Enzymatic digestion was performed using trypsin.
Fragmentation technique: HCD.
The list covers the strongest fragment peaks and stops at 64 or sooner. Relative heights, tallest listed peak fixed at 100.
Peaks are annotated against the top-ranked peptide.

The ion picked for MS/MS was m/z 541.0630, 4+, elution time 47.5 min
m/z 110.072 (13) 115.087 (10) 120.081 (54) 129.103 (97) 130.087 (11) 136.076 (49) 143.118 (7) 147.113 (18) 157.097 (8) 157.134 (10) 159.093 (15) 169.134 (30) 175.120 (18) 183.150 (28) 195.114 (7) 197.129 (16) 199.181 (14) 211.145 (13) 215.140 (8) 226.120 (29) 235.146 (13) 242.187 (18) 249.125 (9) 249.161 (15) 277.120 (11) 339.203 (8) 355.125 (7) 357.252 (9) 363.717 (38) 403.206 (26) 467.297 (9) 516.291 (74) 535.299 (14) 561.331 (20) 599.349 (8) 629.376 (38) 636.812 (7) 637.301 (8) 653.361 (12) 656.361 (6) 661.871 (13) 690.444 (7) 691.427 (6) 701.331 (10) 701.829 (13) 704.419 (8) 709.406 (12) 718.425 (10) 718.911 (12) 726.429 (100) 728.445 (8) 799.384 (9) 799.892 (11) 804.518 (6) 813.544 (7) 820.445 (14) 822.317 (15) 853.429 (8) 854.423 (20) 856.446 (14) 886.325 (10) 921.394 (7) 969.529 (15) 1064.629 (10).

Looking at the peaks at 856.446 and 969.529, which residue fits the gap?
The two peaks differ by 113.083; this matches leucine or isoleucine (L/I), residue mass 113.084.

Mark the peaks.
{"b3-H2O++": 169.134, "y1": 175.120, "b2": 242.187, "int PQI": 339.203, "y6++": 363.717, "y3": 403.206, "int LKPQ": 467.297, "y4": 516.291, "y5": 629.376, "b12-NH3++": 653.361, "b6": 656.361, "b12++": 661.871, "y6-NH3": 709.406, "y6": 726.429, "b8": 856.446, "b9": 969.529, "y9": 1064.629}

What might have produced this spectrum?
LKLEDGAELKPQIPLLNNR
How sure: secure
Lower-ranked matches: none

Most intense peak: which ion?
The ion y6 gives the peak at m/z 726.429; it corresponds to the last 6 residues (PLLNNR), charge 1+.

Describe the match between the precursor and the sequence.
Referenced to the computed m/z of 541.0639, the error is -1.7 ppm.